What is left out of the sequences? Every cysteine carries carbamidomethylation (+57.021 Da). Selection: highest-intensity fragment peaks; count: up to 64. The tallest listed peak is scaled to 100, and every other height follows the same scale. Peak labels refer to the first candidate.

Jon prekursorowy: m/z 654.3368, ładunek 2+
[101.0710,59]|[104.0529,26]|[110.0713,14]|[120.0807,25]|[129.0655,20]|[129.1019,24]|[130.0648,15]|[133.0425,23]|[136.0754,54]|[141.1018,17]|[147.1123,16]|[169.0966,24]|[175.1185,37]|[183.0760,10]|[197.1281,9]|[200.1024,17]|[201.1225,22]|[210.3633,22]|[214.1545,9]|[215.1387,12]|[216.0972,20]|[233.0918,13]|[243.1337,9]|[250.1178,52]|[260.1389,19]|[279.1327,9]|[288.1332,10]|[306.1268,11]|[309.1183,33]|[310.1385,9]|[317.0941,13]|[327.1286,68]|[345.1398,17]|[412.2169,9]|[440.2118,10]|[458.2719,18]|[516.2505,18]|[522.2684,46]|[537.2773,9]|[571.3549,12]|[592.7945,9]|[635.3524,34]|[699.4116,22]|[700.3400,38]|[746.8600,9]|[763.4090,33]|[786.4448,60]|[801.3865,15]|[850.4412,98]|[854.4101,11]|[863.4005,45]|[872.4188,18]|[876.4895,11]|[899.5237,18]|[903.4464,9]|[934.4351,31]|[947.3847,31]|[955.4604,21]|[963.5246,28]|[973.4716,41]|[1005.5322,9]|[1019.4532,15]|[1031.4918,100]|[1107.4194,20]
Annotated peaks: y(1) = 175.1185 | y(4) = 522.2684 | y(5) = 635.3524 | y(6) = 763.4090 | y(7) = 850.4412 | y(8) = 963.5246 | b(3) = 345.1398 | y(4)-CH4SO = 458.2719 | y(5)-CH4SO = 571.3549 | y(6)-CH4SO = 699.4116 | y(7)-CH4SO = 786.4448 | y(8)-CH4SO = 899.5237 | b(3)-H2O = 327.1286 | b(4)-H2O = 440.2118 | imm Q = 101.0710 | imm M = 104.0529
Call: ESQLSQISM[Oxidation]LR
Reliability: 0.99
Explained intensity: 37% | Backbone bonds with an ion: 6 of 10 | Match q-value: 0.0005

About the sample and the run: The sample material stems from Actinia fragacea. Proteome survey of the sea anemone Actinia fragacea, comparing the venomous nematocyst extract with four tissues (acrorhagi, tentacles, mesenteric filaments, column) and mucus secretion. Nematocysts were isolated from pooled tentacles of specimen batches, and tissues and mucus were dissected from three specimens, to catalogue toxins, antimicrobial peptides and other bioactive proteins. Sample conditions: material: nematocysts; extract: SDT buffer protein extract, trypsin digest. Enzyme used for proteolysis: trypsin. The experiment used Q Exactive HF as its mass spectrometer.